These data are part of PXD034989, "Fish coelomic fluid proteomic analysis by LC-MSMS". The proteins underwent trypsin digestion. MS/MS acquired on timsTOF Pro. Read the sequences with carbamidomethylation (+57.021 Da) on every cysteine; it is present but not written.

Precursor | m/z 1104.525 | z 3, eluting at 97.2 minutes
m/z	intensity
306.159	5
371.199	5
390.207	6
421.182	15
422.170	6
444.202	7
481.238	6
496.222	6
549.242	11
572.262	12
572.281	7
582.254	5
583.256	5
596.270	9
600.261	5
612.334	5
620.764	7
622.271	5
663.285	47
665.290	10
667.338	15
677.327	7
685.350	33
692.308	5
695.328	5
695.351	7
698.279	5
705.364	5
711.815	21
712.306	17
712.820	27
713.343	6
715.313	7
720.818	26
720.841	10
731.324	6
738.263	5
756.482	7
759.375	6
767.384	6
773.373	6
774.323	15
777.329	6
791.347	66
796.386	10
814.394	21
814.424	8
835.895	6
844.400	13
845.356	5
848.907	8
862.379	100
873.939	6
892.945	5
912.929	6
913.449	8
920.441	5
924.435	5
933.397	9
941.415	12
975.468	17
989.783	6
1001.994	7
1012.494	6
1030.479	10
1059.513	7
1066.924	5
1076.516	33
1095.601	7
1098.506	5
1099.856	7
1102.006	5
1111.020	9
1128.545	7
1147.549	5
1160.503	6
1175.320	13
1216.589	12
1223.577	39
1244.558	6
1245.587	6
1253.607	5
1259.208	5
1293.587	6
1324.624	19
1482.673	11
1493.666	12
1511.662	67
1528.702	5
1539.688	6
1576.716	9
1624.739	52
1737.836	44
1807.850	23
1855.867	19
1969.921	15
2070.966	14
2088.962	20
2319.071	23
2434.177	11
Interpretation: AAVSDQLENTYTM[Oxidation]ALLSYTFTLAQNQDMR
Estimated confidence: secure, 99%
Runners-up: none
PTMs: oxidation on M13
Chemical formula: C142H223N37O50S2
Monoisotopic mass: 3310.5486 Da
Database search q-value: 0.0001
Measured neutral mass: 3310.553 Da
Stretches of unproven order: A1-D5, N9-T12, M13-A14, S17-Y18, M28-R29
Peak assignments: 306.159 y2 | 421.182 y3 | 549.242 y4 | 663.285 y5 | 791.347 y6 | 862.379 y7 | 975.468 y8 | 1076.516 y9 | 1223.577 y10 | 1324.624 y11 | 844.400 y14²⁺ | 444.202 b5 | 572.262 b6 | 685.350 b7 | 814.394 b8 | 1293.587 b12 | 1511.662 b14 | 1624.739 b15 | 1737.836 b16 | 2088.962 b19 | 774.323 y6-NH3 | 845.356 y7-NH3 | 835.895 y14-NH3²⁺ | 1576.716 y27-NH3²⁺ | 667.338 b7-H2O | 796.386 b8-H2O | 1493.666 b14-H2O | 1807.850 b17-NH3 | 1969.921 b18-H2O | 2070.966 b19-H2O | 2319.071 b21-H2O | 1098.506 precursor-H2O³⁺